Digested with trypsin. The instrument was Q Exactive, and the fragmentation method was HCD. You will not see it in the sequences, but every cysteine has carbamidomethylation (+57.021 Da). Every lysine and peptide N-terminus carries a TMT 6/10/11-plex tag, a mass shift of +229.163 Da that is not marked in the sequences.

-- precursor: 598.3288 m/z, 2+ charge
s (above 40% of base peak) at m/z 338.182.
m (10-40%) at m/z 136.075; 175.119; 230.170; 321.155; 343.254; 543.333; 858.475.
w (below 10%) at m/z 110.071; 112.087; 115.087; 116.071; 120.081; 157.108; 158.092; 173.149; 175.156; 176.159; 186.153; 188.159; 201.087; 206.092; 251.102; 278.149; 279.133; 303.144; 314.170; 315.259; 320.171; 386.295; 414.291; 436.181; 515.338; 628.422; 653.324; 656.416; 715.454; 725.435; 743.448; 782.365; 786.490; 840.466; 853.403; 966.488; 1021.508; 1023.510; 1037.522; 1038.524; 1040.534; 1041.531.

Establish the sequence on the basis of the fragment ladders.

The precursor's neutral mass is 1194.643 Da, given m/z 598.3288 and charge 2+.

y ladder as read from the C-terminus, with water plus a proton (19.018) as the base:
y1 175.119: +156.101 = R
y2 338.182: +163.063 = Y
y? 653.324: +315.142 = unidentified residues
y? 782.365: +129.041 = E
y? 853.403: +71.038 = A
How far from the last y ion to MH+? 342.25 = L/I with the terminal +229.16

b ions in order from the N-terminus, measured from a proton (1.007):
b1 343.254: +342.247 = L/I with the terminal +229.16
b2 414.291: +71.037 = A
b3 543.333: +129.042 = E
b4 656.416: +113.083 = L/I
b5 743.448: +87.032 = S
b6 858.475: +115.027 = D
How far from the last b ion to MH+ minus water? 319.16 = a gap, perhaps R + Y

The match is LAELSDYR (calculated mass 1194.645 Da). The ladders do not distinguish L from I.

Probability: 0.99
Explained peaks:
338.182,y2
230.170,whole tag
858.475,b6
175.119,y1
543.333,b3
136.075,immonium Y
343.254,b1
321.155,y2-NH3
414.291,b2
315.259,a1
158.092,y1-NH3
656.416,b4
743.448,b5
853.403,y7
112.087,immonium R-NH3
653.324,y5
515.338,a3
840.466,b6-H2O
201.087,internal AE
386.295,a2
628.422,a4
157.108,y1-H2O
320.171,y2-H2O
314.170,internal AEL
436.181,y3-NH3
725.435,b5-H2O
715.454,a5
782.365,y6